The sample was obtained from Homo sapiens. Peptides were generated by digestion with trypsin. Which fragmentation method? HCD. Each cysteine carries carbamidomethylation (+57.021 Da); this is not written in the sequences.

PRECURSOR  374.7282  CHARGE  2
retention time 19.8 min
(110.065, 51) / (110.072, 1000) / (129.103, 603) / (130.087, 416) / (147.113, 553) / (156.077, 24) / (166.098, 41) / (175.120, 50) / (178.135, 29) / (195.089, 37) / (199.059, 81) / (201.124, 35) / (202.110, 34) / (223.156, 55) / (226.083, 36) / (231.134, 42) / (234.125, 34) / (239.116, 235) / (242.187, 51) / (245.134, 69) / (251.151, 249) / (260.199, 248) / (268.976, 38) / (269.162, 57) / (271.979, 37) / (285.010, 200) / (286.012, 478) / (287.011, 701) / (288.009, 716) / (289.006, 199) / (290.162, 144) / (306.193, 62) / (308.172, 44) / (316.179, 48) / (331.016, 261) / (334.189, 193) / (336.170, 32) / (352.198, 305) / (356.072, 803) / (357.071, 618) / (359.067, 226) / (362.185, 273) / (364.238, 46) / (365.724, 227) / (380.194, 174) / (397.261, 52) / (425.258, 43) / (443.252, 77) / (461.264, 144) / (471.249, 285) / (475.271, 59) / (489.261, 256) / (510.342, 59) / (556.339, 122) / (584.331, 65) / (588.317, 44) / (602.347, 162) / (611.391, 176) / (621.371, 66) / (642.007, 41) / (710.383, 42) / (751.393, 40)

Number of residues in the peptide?
A total of 6 residues.

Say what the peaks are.
147.113 y1, 260.199 y2, 397.261 y3, 510.342 y4, 611.391 y5, 239.116 b2, 352.198 b3, 489.261 b4, 245.134 b4(2+), 602.347 b5, 129.103 y1-18, 130.087 y1-17, 242.187 y2-18, 334.189 b3-18, 471.249 b4-18, 584.331 b5-18, 461.264 a4, 365.724 parent-18(2+), 364.238 int(LHL), 110.072 imm(H)

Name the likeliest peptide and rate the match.
HTLHLK
Assignment confidence: 98%

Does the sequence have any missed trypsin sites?
None present.